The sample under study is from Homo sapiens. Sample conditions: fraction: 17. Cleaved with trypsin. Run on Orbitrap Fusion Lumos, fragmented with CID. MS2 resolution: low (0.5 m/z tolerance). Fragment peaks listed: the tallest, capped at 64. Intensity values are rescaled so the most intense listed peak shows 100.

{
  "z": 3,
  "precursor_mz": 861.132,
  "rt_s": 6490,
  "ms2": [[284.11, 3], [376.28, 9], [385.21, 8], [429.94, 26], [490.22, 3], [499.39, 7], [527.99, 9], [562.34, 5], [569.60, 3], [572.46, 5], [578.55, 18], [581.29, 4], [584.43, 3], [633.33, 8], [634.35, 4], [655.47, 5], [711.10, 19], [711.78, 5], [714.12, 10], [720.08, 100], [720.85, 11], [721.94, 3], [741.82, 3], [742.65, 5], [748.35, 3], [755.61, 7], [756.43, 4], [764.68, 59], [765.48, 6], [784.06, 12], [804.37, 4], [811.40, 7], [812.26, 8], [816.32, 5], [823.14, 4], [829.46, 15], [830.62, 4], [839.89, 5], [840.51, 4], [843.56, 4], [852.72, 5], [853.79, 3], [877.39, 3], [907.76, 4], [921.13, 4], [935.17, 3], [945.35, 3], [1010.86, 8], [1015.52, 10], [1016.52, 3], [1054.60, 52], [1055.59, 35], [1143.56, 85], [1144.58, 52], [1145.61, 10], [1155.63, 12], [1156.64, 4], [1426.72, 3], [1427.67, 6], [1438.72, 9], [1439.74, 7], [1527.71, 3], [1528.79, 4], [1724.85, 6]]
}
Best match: (tmt)-APSVASSWQPWTPVPQAGEK(tmt)
Confidence: 99%
Mods: a TMT 6/10/11-plex tag on the N-terminus and a TMT 6/10/11-plex tag on K20 | Chemical formula: C113[13C]8H183N27[15N]2O33 | Cleavages seen: 11 of 19 | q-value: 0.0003 | Protein match: Pleckstrin homology domain-containing family A member 2 (PLEKHA2, Q9HB19) | Species: Homo sapiens | Precursor neutral mass: 2580.374 Da | Order taken from the database: A1-V4, P10-W11, P13-V14, P15-Q16, G18-E19
Matched peaks: 720.08 is y11^2, 1143.56 is b9, 764.68 is b12^2, 1054.60 is y8, 1144.58 is b9 M+1, 1055.59 is y8 M+1, 429.94 is y6^2, 711.10 is y11-H2O^2, 578.55 is y9^2, 829.46 is b7, 1155.63 is y9, 784.06 is y12^2, 714.12 is b11^2, 1015.52 is b8, 527.99 is y8^2, 1438.72 is y11, 376.28 is y1, 633.33 is y4, 1439.74 is y11 M+1, 811.40 is b7-H2O, 562.34 is y3, 655.47 is b5, 830.62 is b7 M+1, 634.35 is y4 M+1, 1156.64 is y9 M+1, 840.51 is y6-H2O, 1016.52 is b8 M+1, 584.43 is b4, 1426.72 is b11, 1527.71 is b12